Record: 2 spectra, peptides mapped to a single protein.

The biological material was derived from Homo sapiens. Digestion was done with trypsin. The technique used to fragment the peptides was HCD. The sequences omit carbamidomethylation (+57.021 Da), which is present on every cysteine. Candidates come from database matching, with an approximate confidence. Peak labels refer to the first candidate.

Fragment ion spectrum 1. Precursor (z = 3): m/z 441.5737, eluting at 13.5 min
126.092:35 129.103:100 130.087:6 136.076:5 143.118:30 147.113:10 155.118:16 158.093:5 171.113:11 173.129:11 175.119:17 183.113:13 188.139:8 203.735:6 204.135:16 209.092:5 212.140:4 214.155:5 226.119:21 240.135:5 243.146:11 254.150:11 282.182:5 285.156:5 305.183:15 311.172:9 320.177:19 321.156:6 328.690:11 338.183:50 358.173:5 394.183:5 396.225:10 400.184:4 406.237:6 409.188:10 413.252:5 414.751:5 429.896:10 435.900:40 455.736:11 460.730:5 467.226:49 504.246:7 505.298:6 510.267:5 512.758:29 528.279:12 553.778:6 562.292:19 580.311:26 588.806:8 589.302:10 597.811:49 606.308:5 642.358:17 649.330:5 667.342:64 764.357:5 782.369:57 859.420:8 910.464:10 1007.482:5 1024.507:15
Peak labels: 136.076: imm. Y, 143.118: int. AV-CO, 158.093: y1-NH3, 171.113: int. AV, 175.119: y1, 183.113: b2-NH3, 243.146: int. NK, 282.182: b3-NH3, 285.156: int. AVN, 320.177: b6-NH3++, 321.156: y2-NH3, 328.690: b6++, 338.183: y2, 358.173: int. NKD, 396.225: b4-NH3, 413.252: b4, 435.900: prec-NH3+++, 455.736: y7++, 467.226: y3, 504.246: y8-NH3++, 512.758: y8++, 553.778: y9-NH3++, 562.292: y9++, 580.311: y4, 588.806: y10-H2O++, 589.302: y10-NH3++, 597.811: y10++, 649.330: y5-H2O, 667.342: y5, 764.357: y6-H2O, 782.369: y6, 910.464: y7, 1007.482: y8-NH3, 1024.507: y8
Best candidate: KAVNKDSLEYR (confidence 0.99)

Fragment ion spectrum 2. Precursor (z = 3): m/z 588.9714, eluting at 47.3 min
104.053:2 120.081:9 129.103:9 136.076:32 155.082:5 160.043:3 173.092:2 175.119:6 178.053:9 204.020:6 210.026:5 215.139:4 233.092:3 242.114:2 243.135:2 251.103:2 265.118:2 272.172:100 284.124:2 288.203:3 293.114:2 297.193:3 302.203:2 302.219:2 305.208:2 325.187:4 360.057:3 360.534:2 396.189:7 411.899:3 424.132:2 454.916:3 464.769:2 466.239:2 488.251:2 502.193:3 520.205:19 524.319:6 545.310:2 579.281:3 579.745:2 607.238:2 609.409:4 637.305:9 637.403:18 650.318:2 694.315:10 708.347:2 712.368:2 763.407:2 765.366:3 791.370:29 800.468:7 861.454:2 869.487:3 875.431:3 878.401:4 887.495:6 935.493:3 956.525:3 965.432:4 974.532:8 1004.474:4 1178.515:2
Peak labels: 136.076: imm. Y, 155.082: int. GP, 175.119: y1, 233.092: int. YS-H2O, 242.114: int. SPG, 251.103: int. YS, 272.172: y2, 325.187: int. LGPG, 396.189: y7++, 520.205: int. PGSYD, 524.319: b6, 609.409: a7, 637.403: b7, 694.315: y6, 791.370: y7, 800.468: b8, 869.487: b9-H2O, 878.401: y8, 887.495: b9, 956.525: b10-H2O, 965.432: y9, 974.532: b10
Best candidate: KALGPGIYSSPGSYDPR (confidence 0.99)
Probable second peptide in the scan: FSSCGGGGGSFGAGGGFGSR, 3+, precursor 589.25. Ions: 466.239: y4, 637.305: y7, 708.347: y8, 765.366: y9

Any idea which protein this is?
CCAAT/enhancer-binding protein epsilon (CEBPE, Q15744).

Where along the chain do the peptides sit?
KALGPGIYSSPGSYDPR (100-116), KAVNKDSLEYR (198-208).

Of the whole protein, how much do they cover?
10% of the protein: 28 of 281 residues.